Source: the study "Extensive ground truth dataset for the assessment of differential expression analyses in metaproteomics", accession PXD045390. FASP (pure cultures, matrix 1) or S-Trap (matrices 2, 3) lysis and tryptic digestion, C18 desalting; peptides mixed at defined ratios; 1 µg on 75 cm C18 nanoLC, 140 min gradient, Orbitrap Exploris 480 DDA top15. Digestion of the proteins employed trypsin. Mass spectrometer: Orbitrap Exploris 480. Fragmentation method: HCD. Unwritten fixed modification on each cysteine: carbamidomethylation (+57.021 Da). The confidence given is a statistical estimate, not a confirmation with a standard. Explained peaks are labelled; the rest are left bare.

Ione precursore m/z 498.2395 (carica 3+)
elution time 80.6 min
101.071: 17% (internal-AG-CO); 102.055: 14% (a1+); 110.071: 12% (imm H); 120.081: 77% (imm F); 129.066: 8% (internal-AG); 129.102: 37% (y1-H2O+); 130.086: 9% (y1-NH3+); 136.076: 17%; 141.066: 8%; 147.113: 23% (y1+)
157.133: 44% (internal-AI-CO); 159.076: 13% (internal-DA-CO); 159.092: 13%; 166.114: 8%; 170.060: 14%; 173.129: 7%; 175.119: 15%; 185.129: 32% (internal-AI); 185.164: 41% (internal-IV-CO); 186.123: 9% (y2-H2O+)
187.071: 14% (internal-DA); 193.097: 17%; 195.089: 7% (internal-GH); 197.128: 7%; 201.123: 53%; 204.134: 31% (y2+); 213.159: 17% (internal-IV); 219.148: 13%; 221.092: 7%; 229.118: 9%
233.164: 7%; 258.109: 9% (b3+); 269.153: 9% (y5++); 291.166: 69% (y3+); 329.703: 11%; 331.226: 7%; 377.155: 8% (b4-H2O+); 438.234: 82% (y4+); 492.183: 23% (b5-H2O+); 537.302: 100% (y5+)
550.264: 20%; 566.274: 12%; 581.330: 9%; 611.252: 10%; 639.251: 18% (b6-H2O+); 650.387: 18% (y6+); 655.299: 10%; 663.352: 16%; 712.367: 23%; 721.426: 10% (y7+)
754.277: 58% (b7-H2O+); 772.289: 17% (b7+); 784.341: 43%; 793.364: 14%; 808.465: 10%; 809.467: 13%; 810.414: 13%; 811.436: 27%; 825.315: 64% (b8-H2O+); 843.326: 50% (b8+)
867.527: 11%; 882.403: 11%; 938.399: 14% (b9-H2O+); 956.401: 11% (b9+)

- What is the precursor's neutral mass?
  The expression (m/z − 1.00728) × 3 evaluates to 1491.697 Da.

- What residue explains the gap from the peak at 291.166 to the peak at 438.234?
  The separation is 147.068, consistent with phenylalanine (F) at residue mass 147.068.

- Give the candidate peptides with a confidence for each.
  - EAGHDFDAIVFSGK (high)

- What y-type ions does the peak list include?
  y1, y2, y3, y4, y5, y6 and y7.